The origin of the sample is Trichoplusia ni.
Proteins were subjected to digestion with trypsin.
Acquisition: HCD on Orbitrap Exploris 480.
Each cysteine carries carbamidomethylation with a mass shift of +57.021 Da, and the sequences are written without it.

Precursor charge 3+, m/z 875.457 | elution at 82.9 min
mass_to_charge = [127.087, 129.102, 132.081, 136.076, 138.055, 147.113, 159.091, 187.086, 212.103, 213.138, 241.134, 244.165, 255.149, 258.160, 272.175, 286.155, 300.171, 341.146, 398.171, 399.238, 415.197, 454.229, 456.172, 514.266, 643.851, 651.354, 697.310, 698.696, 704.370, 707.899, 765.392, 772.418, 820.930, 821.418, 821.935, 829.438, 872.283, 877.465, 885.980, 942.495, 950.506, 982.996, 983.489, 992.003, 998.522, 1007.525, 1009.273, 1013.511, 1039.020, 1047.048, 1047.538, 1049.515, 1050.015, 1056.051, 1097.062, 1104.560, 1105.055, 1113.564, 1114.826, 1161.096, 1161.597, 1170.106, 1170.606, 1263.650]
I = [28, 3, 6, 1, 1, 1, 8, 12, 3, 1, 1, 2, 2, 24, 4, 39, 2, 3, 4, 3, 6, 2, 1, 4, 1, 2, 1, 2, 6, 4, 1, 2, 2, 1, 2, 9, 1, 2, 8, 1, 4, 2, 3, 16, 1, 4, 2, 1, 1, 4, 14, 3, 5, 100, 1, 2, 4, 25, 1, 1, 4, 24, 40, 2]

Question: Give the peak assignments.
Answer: y18²⁺ (1056.051), y20²⁺ 13C (1170.606), b2 (286.155), y19²⁺ (1113.564), y20²⁺ (1170.106), a2 (258.160), y18-NH3²⁺ (1047.538), y14²⁺ (829.438), imm(W) (159.091), y15²⁺ (885.980), int WLD (415.197), y17²⁺ (1007.525), y16²⁺ (950.506), y12²⁺ (707.899), y18-H2O²⁺ (1047.048), y19-H2O²⁺ 13C (1105.055), b4 (514.266), int WL-CO (272.175), int PNE (341.146), int PN (212.103), b3 (399.238), y1-H2O (129.102), y11²⁺ (651.354), y13²⁺ (772.418), y19-H2O²⁺ (1104.560), y14-NH3²⁺ (820.930), int WL (300.171), int PNEI (454.229), y15-NH3²⁺ (877.465), y17-H2O²⁺ (998.522), y1 (147.113), int DPNE (456.172), int PNEINE (697.310), y20-H2O²⁺ (1161.096)

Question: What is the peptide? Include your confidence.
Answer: VWLDPNEINEIANTNSRQNIRK
P(correct): 99%
Next best: none found

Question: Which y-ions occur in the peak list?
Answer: y1, y11, y12, y13, y14, y15, y16, y17, y18, y19 and y20.

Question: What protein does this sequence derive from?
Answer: Ribosomal protein L19 (LOC113496638, A0A7E5VTX2), residues 22 to 43.

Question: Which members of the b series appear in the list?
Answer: b2, b3 and b4.